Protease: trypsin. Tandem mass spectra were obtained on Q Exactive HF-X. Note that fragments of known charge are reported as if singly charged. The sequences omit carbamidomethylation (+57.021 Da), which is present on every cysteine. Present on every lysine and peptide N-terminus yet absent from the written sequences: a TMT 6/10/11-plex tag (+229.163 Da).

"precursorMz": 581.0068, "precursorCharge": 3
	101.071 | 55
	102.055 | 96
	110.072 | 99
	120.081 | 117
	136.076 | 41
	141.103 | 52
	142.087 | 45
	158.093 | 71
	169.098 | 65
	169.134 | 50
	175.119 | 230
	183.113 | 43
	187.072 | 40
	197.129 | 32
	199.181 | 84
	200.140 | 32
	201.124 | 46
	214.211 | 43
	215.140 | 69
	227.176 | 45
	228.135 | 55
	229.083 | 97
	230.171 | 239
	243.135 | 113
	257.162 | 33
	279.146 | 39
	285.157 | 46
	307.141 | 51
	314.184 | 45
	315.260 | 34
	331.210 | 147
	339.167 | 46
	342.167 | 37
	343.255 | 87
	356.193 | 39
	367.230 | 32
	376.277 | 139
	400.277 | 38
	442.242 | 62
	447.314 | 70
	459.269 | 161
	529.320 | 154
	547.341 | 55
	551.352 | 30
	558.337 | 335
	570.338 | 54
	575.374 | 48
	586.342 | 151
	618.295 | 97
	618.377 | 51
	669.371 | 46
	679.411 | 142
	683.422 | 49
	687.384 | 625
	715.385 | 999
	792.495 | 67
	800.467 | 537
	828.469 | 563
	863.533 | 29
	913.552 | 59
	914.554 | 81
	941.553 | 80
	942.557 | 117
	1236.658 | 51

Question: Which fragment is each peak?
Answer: y1 +R = 175.119; y3 +GV = 331.210; y4 +Q = 459.269; y5 +V = 558.337; y6 +E = 687.384; y7 +L = 800.467; y8 +L = 913.552; b1 +L = 343.255; b2 +G = 400.277; b3 +E = 529.320; b4 +G = 586.342; b5 +E = 715.385; b6 +L = 828.469; b7 +L = 941.553; y1-NH3 = 158.093; y2-NH3 = 257.162; y3-NH3 = 314.184; y4-NH3 = 442.242; y6-H2O = 669.371; a1 = 315.260; int(GE) = 187.072; int(LL-CO) = 199.181; int(VQ-CO) = 200.140; int(EL-CO) = 215.140; int(LL) = 227.176; int(VQ) = 228.135; int(EL) = 243.135; int(VQG) = 285.157; immonium Q = 101.071; immonium E = 102.055; cleaved tag = 230.171

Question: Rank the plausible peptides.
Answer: LGEGELLLEVQGVR
Posterior probability: 99%

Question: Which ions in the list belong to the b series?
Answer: b1, b2, b3, b4, b5, b6 and b7.